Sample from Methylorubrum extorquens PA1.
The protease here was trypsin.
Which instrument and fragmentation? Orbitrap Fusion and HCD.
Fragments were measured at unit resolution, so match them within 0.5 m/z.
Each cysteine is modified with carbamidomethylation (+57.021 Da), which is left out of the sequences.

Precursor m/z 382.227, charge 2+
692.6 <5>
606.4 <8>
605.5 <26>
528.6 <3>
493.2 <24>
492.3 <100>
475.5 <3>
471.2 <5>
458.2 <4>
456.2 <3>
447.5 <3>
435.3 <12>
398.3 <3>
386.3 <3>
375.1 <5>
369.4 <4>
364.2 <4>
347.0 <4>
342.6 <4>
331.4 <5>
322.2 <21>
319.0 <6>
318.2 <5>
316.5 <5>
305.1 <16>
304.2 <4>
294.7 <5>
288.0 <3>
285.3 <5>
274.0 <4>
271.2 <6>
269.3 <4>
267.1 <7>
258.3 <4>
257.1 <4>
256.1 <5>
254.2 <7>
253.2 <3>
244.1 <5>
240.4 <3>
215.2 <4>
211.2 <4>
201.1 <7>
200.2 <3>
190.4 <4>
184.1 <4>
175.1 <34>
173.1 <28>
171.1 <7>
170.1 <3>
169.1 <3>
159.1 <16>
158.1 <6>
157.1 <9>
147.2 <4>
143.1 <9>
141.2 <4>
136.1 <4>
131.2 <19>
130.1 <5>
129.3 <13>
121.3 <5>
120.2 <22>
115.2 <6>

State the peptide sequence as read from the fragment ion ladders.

Neutral precursor mass: 762.439 Da, from m/z 382.227 at charge 2+.

The y ladder begins at 19.018 (water plus a proton) and is read from the C-terminus:
y1 175.1: +156.1 = R
y2 322.2: +147.1 = F
y3 435.3: +113.1 = L/I
y4 492.3: +57.0 = G
y5 605.5: +113.2 = L/I
Delta mass, final y ion to intact peptide (MH+): 157.9 = perhaps A + S, or G + T (order unknown)

That gives [157.9]LGLFR; these steps do not settle the rest. L stands for leucine or isoleucine, which have the same mass.

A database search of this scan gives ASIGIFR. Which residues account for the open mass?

- AS: calculated 158.069, observed 157.9
The whole peptide comes to 762.439 Da, against 762.439 measured.

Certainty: 99%
Assignments: {"Imm-F": 120.2, "a(2)": 131.2, "y(1)-H2O": 157.1, "b(2)": 159.1, "y(1)": 175.1, "b(3)-H2O": 254.2, "y(2)-H2O": 304.2, "y(2)-NH3": 305.1, "y(2)": 322.2, "y(3)": 435.3, "y(4)": 492.3, "y(4) iso1": 493.2, "y(5)": 605.5, "y(5) iso1": 606.4}